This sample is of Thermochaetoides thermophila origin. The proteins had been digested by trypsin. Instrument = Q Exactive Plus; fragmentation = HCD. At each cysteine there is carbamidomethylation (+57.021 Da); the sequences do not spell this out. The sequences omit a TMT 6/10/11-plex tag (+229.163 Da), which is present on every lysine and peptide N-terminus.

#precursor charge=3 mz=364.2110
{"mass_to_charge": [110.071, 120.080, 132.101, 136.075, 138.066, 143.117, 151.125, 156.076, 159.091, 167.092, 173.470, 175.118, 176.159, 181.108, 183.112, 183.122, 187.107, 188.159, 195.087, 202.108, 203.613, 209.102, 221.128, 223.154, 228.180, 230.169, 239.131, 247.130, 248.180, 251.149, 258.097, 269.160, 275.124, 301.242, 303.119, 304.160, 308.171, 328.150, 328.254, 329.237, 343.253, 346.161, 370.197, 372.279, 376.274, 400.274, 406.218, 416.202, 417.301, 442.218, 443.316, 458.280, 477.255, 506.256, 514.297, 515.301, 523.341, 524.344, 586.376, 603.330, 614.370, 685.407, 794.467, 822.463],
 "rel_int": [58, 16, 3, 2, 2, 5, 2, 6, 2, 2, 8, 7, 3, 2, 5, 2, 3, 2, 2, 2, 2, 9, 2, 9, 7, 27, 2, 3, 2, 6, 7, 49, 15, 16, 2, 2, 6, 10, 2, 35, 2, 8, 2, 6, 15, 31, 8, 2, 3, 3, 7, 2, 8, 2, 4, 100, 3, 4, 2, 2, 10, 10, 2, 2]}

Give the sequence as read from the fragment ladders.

With m/z 364.2110 and charge 3+, the precursor has a neutral mass of 1089.611 Da.

We read the y series from the C-terminus, starting from water plus a proton (19.018):
y1 132.101: +113.083 = L/I
y2 269.160: +137.059 = H
y3 406.218: +137.058 = H
y4 477.255: +71.037 = A
Remaining mass between the last y ion and MH+: 613.36 = residues left unassigned

The b ladder begins at 1.007 (a proton) and is read from the N-terminus:
b1 329.237: +328.230 = V with the terminal +229.16
b2 400.274: +71.037 = A
b3 515.301: +115.027 = D
b4 614.370: +99.069 = V
b5 685.407: +71.037 = A
b6 822.463: +137.056 = H
Last b ion to MH+ minus water: 250.14 = perhaps H + L/I (order unknown)

matched_peptide = VADVAHHI; calculated_mass = 1089.613 Da. The mass differences alone cannot distinguish L from I.

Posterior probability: 99%
Fragment annotation:
515.301  b3
110.071  imm(H)
269.160  y2
329.237  b1
400.274  b2
230.169  tag ion
301.242  a1
275.124  internal HH
685.407  b5
614.370  b4
209.102  internal AH
406.218  y3
346.161  internal AHH
477.255  y4
251.149  y2-H2O
372.279  a2
308.171  internal VAH
247.130  internal HH-CO
132.101  y1
203.613  y3^2
822.463  b6
181.108  internal AH-CO
586.376  a4
239.131  y4^2
794.467  a6